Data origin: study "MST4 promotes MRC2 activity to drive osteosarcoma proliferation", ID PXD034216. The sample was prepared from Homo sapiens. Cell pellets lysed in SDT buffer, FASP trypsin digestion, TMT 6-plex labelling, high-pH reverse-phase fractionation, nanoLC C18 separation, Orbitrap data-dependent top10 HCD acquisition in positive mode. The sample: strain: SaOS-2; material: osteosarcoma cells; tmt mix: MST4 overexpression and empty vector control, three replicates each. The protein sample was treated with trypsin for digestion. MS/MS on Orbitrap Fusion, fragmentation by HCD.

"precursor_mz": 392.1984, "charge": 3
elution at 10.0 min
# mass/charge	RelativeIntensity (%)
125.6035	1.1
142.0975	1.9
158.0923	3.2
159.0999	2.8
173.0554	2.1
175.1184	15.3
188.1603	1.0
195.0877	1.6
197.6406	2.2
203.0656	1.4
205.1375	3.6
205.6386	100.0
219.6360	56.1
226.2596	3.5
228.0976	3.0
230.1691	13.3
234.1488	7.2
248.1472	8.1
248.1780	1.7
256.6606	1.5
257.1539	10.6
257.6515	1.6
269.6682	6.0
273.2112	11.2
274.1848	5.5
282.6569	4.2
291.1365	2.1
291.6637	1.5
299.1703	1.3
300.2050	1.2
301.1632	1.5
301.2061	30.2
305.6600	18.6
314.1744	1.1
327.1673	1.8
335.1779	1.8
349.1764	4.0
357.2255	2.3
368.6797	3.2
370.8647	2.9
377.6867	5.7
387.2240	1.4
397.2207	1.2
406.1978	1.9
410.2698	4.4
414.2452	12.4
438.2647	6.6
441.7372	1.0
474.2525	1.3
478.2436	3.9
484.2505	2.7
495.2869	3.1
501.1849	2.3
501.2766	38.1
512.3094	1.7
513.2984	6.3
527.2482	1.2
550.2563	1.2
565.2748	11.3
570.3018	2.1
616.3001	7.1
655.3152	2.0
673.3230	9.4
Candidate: (tmt)-AHGN(deam)SGM(ox)VR (0.99)
Theoretical neutral mass: 1173.5763 Da
Precursor error: -2.5 ppm
Share of listed intensity explained: 60%
Backbone bonds with an ion: 8 of 8
Measured neutral mass: 1173.573 Da
Residues whose order the peaks leave open: none
Fragment annotation: y1 175.1184, y2 274.1848, y4 478.2436, y5 565.2748, b1 301.2061, b2 438.2647, b2²⁺ 219.6360, b3 495.2869, b3²⁺ 248.1472, b4²⁺ 305.6600, b5²⁺ 349.1764, b6²⁺ 377.6867, y1-NH3 158.0923, y3-CH4SO 357.2255, y4-CH4SO 414.2452, y5-CH4SO 501.2766, y6-CH4SO 616.3001, y7-CH4SO 673.3230, b6-H2O²⁺ 368.6797, a1 273.2112, a2 410.2698, precursor-CH4SO³⁺ 370.8647, int(GN(deam)) 173.0554, int(HG) 195.0877, int(N(deam)S) 203.0656, whole tag 230.1691